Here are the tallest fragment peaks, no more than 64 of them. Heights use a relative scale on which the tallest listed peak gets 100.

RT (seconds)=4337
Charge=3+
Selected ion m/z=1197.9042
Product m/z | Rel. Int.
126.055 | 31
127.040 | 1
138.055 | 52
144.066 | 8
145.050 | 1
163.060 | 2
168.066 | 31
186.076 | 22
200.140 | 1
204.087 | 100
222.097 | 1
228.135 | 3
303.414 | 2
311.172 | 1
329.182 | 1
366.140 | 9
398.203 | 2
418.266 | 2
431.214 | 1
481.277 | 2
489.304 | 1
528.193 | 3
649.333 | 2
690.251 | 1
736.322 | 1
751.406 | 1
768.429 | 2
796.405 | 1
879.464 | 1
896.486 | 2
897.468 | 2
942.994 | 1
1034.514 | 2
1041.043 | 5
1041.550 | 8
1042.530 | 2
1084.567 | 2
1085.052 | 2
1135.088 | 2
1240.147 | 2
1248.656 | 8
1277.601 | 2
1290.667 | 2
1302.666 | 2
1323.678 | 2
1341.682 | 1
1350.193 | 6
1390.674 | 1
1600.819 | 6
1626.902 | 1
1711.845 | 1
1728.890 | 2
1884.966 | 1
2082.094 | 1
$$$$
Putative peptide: N(+1095.40)LTSPVGVQPILNEHTFC(+57.02)AGLTK (prob. 90%)
Molecular formula: C152H247N33O64S; Precursor mass error: +2.8 ppm; Explained intensity: 83%; Neutral mass: 3590.691 Da
Fragment matches: 418.266 is y4, 489.304 is y5, 649.333 is y6, 796.405 is y7, 1034.514 is y9, 1277.601 is y11, 1390.674 is y12, 1600.819 is y14, 1728.890 is y15, 1884.966 is y17, 942.994 is y17^2, 1041.043 is y19^2, 1084.567 is y20^2, 1135.088 is y21^2, 228.135 is b2, 329.182 is b3, 768.429 is b8, 896.486 is b9, 1711.845 is y15-17, 311.172 is b3-18, 398.203 is b4-18, 751.406 is b8-17, 879.464 is b9-17, 200.140 is a2, 138.055 is oxonium HexNAc fragment, 144.066 is oxonium HexNAc fragment, 168.066 is oxonium HexNAc-2H2O, 186.076 is oxonium HexNAc-H2O, 204.087 is oxonium HexNAc, 366.140 is oxonium HexHexNAc, 528.193 is oxonium Hex2HexNAc, 1248.656 is Y0^2, 1350.193 is Y1^2, 481.277 is internal PVGVQ, 1041.550 is y19^2 isotope

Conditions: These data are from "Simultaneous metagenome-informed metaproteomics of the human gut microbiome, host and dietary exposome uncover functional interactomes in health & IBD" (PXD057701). Organisms in this study: Homo sapiens and Mus musculus. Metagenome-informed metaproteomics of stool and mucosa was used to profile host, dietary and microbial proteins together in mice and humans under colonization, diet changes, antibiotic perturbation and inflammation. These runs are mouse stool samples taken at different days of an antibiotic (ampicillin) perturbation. Proteolysis: trypsin. Fragmentation by HCD.